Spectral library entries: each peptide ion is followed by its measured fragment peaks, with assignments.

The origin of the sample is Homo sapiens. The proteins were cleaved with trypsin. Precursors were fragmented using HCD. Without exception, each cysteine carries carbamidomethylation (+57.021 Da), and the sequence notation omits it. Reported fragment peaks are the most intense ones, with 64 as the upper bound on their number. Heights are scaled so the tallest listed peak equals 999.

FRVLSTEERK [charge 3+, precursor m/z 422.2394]
110.072 238
120.081 279 imm(F)
125.071 74
129.103 196 y1-H2O+
130.087 120 y1-NH3+
147.113 273 y1+
155.093 51
161.092 50
175.119 130
185.165 77
199.181 115
203.103 52 internal TE-CO
231.097 60 internal TE
240.134 78
244.671 113
249.098 78
249.160 131
266.125 360
267.115 81
285.156 73
286.152 72 internal ER
287.151 473 b2-NH3+
290.081 52
303.214 237 y2+
304.180 611 b2+
305.136 119
305.178 112
323.146 308
375.250 334 a3+
386.220 75 b3-NH3+
394.220 411
402.262 76
403.246 868 b3+
414.247 87 y3-H2O+
415.188 111
432.257 840 y3+
433.205 290
488.335 291 a4+
516.248 51
516.330 739 b4+
534.253 163
543.289 257 y4-H2O+
544.286 96
561.300 999 y4+
569.243 50
575.367 143 a5+
585.263 56
585.350 429 b5-H2O+
603.362 478 b5+
619.306 177
621.284 111
644.335 94 y5-H2O+
645.330 52
660.383 54
662.347 589 y5+
676.414 74 a6+
686.400 158 b6-H2O+
696.336 72
704.410 133 b6+
713.358 210
731.369 98 y6-H2O+
749.379 428 y6+
833.453 63 b7+
962.494 49 b8+
Match probability: 99%

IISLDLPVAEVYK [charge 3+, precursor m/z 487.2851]
102.055 86 imm(E)
104.053 135
110.072 120
116.071 104
120.081 999
128.856 76
129.103 669 y1-H2O+
130.087 424 y1-NH3+
133.086 79
136.076 433 imm(Y)
143.118 139
147.113 797 y1+
159.091 104
169.133 323
171.111 92
173.093 92
173.129 807
175.119 522
185.165 552
197.129 362
199.181 903 a2+
201.087 183
201.124 754
211.144 91
215.139 174
226.118 97
227.176 584 b2+
228.134 708
233.128 109
260.196 462
261.124 136
263.139 301
268.165 171 internal PVA
279.135 149
296.196 157 b3-H2O+
298.138 104 internal SLD-H2O
300.155 371 internal VAE
310.175 509 y2+
316.151 639 internal SLD
342.204 101 internal LDL
347.231 128
349.151 84
369.215 94
375.169 106
397.207 374 internal PVAE
403.227 325 y7++
409.246 124 y3+
411.223 89
429.233 320 internal ISLD
450.948 501
453.448 84
538.289 121 y4+
542.318 310 b5+
609.323 557 y5+
631.382 124
708.395 292 y6+
714.161 86
714.814 136
730.439 79
784.454 81
805.448 569 y7+
918.530 106 y8+
998.689 83
1033.548 85 y9+
Match probability: 99%

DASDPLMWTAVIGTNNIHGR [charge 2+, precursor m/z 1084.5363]
111.044 94
125.060 60
127.039 60
141.054 239
143.070 105
155.070 491
159.065 115
159.076 74 a2+
173.080 86
175.119 85 y1+
183.149 162 internal PL-CO
187.071 133 b2+
199.096 70
211.144 224 internal PL
228.170 87
232.140 240 y2+
292.128 67
326.172 97 internal DPL
342.184 144 internal PLM
369.198 252 y3+
371.117 60 b4-H2O+
389.129 114 b4+
457.206 134
486.183 150 b5+
499.297 58
500.261 66
528.257 93
581.258 77 b6-H2O+
596.324 47 y5+
599.265 271 b6+
611.302 53
613.341 80
615.278 60
643.287 76
682.331 50
700.346 68 internal PLMWTA
710.368 82 y6+
712.288 76
730.305 395 b7+
738.419 54
799.419 75
811.418 137 y7+
851.405 48 y8-NH3+
868.436 999 y8+
881.959 58 y16-NH3++
890.467 125 y16++
916.383 198 b8+
943.410 52
964.501 52 y9-NH3+
981.520 742 y9+
991.950 71
999.411 54
1017.438 75 b9+
1043.455 75
1070.456 60 b10-H2O+
1080.588 420 y10+
1088.467 50 b10+
1151.625 484 y11+
1187.529 47 b11+
1188.552 57
1235.640 57 y12-NH3+
1252.672 735 y12+
1438.752 540 y13+
1569.794 164 y14+
Match probability: 99%

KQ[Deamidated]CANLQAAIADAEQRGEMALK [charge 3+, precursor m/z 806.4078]
101.071 133 imm(Q)
110.072 425
115.087 104
120.081 362
129.102 999 y1-H2O+
130.087 407 y1-NH3+
136.076 394
147.113 647 y1+
159.092 107
175.119 121
209.071 834
240.134 268 b2-H2O+
257.139 234
258.108 215 internal EQ
260.196 363 y2+
272.173 99
285.133 302
300.171 118
336.146 124
357.176 218
374.171 113
379.165 473
450.202 553
458.221 125 b8++
475.217 222
566.792 443 y10++
586.226 98 b5-NH3+
588.302 176
589.224 107
620.307 638
659.822 226 y12++
716.351 112 b6+
734.354 101 b14-H2O++
735.352 105
787.398 305 y15++
788.428 249
800.724 389 precursor-NH3+++
847.433 334
851.427 329 y16++
915.427 112 b8+
946.494 117
964.995 193 y18++
971.454 97
975.508 271
978.457 252 b18++
986.475 373 b9+
1000.505 246 y19++
1043.979 132 b19++
1044.470 233
1079.498 409 b20++
1080.530 579 y20++
1127.527 132 b21-NH3++
1132.573 217 y10+
1136.034 254 b21++
1145.054 439 y21++
1165.713 112
1166.706 122
1172.527 227
1247.592 264 y11+
1318.641 466 y12+
1325.743 113
1326.745 237
1431.713 100 y13+
1502.756 169 y14+
Match probability: 99%